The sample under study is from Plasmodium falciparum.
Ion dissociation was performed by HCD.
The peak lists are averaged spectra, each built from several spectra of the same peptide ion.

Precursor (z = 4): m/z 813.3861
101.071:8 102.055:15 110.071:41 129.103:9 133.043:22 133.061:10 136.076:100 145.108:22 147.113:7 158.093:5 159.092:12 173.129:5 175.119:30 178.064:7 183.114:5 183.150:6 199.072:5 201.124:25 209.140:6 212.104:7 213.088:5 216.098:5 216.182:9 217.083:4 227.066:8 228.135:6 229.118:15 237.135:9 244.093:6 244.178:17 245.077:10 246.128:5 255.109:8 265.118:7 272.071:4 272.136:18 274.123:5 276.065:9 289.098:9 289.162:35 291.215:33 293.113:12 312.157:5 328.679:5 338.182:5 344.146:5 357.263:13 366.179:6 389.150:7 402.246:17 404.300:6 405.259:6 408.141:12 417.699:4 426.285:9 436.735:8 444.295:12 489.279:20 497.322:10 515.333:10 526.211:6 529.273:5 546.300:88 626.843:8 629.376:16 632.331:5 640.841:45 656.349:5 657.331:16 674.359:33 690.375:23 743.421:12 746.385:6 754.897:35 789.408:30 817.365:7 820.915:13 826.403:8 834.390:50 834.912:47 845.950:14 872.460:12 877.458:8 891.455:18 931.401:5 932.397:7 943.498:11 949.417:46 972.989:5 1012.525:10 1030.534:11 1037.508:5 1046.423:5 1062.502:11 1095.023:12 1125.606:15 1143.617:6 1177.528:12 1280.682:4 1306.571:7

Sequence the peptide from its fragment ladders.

Precursor: m/z 813.3861; charge: 4+; neutral mass: 3249.515 Da.

In the y series, reading runs from the C-terminus and begins at water plus a proton (19.018):
y1 175.119: +156.101 = R
y2 289.162: +114.043 = N
y3 402.246: +113.084 = L/I
y4 489.279: +87.033 = S
y5 546.300: +57.021 = G
y6 674.359: +128.059 = Q
y(n) 834.390: +160.031 = maybe C + G; order not shown
y(n) 949.417: +115.027 = D
y(n) 1062.502: +113.085 = L/I
y(n) 1177.528: +115.026 = D
y(n) 1306.571: +129.043 = E
What is left from the last y ion to MH+: 1943.95 = a gap, left open

We read the b series from the N-terminus, starting from a proton (1.007):
b1 244.178: +243.171 = V with the terminal +144.10
b2 357.263: +113.085 = L/I
b3 444.295: +87.032 = S
b4 515.333: +71.038 = A
b5 629.376: +114.043 = N
b6 743.421: +114.045 = N
b7 872.460: +129.039 = E
b8 943.498: +71.038 = A
b9 1030.534: +87.036 = S
b10 1143.617: +113.083 = L/I
b11 1280.682: +137.065 = H

Across the two ladders, b 1280.682 to the complement of y 1306.571: 664.28 = a gap, left open

Putting the steps together: (itraq4)-VLSANNEASLH(664.28 Da)EDLD(160.031 Da)QGSLNR. This is not a full sequence. I and L are not distinguished.

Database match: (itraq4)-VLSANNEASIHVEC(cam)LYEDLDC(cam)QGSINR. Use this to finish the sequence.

Gap 664.28 -> VEC(cam)LY (664.289)
Gap 160.031 -> C(cam) (160.031)
Its calculated mass is 3249.515 Da, and the precursor gives 3249.515.

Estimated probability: 99%
Labelled peaks:
175.119 y1
289.162 y2
402.246 y3
489.279 y4
546.300 y5
674.359 y6
834.390 y7
417.699 y7(2+)
949.417 y8
1062.502 y9
1177.528 y10
1306.571 y11
244.178 b1
357.263 b2
444.295 b3
515.333 b4
629.376 b5
743.421 b6
872.460 b7
943.498 b8
1030.534 b9
1143.617 b10
1280.682 b11
640.841 b11(2+)
690.375 b12(2+)
754.897 b13(2+)
834.912 b14(2+)
891.455 b15(2+)
972.989 b16(2+)
1037.508 b17(2+)
1095.023 b18(2+)
158.093 y1-NH3
272.136 y2-NH3
529.273 y5-NH3
656.349 y6-H2O
657.331 y6-NH3
328.679 y6-H2O(2+)
817.365 y7-NH3
931.401 y8-H2O
932.397 y8-NH3
426.285 b3-H2O
497.322 b4-H2O
1012.525 b9-H2O
1125.606 b10-H2O
632.331 b11-NH3(2+)
746.385 b13-NH3(2+)
826.403 b14-NH3(2+)
216.182 a1
173.129 internal LS-CO
183.114 internal LS-H2O
201.124 internal LS
209.140 internal HV-CO
216.098 internal NE-CO
217.083 internal ED-CO
227.066 internal ED-H2O
228.135 internal IN
229.118 internal VE
237.135 internal HV
244.093 internal NE
245.077 internal ED
246.128 internal C(cam)L-CO
265.118 internal YE-CO
274.123 internal C(cam)L
276.065 internal DC(cam)
289.098 internal C(cam)Q
293.113 internal YE
338.182 internal SIH
344.146 internal DLD
366.179 internal HVE
389.150 internal VEC(cam)
408.141 internal YED
526.211 internal HVEC(cam)
101.071 imm(Q)
102.055 imm(E)
110.071 imm(H)
133.043 imm(C(cam))
136.076 imm(Y)
145.108 whole tag